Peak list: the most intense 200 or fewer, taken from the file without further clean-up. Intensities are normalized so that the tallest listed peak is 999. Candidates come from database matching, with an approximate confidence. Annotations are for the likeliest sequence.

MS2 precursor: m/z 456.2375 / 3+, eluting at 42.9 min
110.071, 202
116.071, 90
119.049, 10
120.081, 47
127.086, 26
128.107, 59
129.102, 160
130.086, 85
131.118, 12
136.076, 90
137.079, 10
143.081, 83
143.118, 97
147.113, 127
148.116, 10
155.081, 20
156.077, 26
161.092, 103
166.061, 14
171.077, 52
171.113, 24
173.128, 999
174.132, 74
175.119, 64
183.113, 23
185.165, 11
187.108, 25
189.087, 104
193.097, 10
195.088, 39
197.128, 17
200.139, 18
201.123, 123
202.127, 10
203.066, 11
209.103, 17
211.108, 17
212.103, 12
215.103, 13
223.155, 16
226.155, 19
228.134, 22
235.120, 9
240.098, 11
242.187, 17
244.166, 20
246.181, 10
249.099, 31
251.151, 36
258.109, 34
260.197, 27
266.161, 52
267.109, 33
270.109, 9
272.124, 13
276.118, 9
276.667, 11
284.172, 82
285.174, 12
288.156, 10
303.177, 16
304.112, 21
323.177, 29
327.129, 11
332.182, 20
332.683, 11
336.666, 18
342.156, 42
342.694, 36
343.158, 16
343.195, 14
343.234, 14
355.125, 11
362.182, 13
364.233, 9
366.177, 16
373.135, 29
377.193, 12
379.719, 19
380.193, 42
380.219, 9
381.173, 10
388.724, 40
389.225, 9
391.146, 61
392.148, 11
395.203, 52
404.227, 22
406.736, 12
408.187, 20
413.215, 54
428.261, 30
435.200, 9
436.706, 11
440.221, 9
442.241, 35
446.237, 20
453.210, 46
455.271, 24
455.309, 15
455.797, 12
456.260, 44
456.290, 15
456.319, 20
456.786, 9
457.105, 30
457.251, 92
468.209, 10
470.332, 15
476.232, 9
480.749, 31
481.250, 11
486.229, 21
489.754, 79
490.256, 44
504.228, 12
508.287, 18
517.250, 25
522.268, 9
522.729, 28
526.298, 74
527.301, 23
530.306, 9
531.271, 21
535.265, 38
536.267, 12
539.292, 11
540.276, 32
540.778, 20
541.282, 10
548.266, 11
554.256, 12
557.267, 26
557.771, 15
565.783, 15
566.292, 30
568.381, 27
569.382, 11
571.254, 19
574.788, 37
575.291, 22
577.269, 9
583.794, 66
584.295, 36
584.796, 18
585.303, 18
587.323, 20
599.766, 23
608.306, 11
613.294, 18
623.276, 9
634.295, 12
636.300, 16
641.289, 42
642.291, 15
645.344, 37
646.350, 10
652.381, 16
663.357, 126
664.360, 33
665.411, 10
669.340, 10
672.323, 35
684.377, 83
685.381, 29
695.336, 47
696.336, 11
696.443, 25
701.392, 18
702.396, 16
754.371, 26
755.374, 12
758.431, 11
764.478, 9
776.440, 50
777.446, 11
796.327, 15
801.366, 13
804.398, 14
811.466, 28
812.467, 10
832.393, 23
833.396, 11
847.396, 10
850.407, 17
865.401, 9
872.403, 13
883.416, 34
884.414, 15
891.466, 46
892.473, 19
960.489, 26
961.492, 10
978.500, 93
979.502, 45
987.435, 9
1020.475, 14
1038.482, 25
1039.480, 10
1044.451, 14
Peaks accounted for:
147.11: y1
284.17: y2
413.22: y3
526.30: y4
663.36: y5
332.18: y5^2
776.44: y6
388.72: y6^2
891.47: y7
446.24: y7^2
978.50: y8
489.75: y8^2
540.28: y9^2
583.79: y10^2
201.12: b2
288.16: b3
476.23: b5
129.10: y1-18
130.09: y1-17
266.16: y2-18
395.20: y3-18
508.29: y4-18
645.34: y5-18
323.18: y5-18^2
758.43: y6-18
379.72: y6-18^2
960.49: y8-18
480.75: y8-18^2
531.27: y9-18^2
574.79: y10-18^2
183.11: b2-18
173.13: a2
161.09: int ST-28
171.08: int ST-18
189.09: int ST
203.07: int SD
223.16: int IH-28
249.10: int EH-18
251.15: int IH
258.11: int STS-18
267.11: int EH
276.12: int STS
304.11: int TSD
362.18: int HIE-18
364.23: int IHI
366.18: int DIH
380.19: int HIE
391.15: int STSD
453.21: int SDIH
517.25: int HIEH
110.07: H immonium
148.12: y1 iso1
174.13: a2 iso1
202.13: b2 iso1
285.17: y2 iso1
332.68: y5^2 iso1
380.22: y6-18^2 iso1
389.23: y6^2 iso1
392.15: int STSD iso1
481.25: y8-18^2 iso1
490.26: y8^2 iso1
527.30: y4 iso1
540.78: y9^2 iso1
541.28: y9^2 iso2
575.29: y10-18^2 iso1
584.30: y10^2 iso1
584.80: y10^2 iso2
585.30: y10^2 iso3
646.35: y5-18 iso1
664.36: y5 iso1
777.45: y6 iso1
892.47: y7 iso1
961.49: y8-18 iso1
979.50: y8 iso1
Likeliest peptide: SISTSDIHIEHK
Match probability: 99%
Cleavages seen: 10 of 11; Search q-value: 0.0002

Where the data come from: Cleavage enzyme: trypsin. Measured on Orbitrap Exploris 480 (HCD).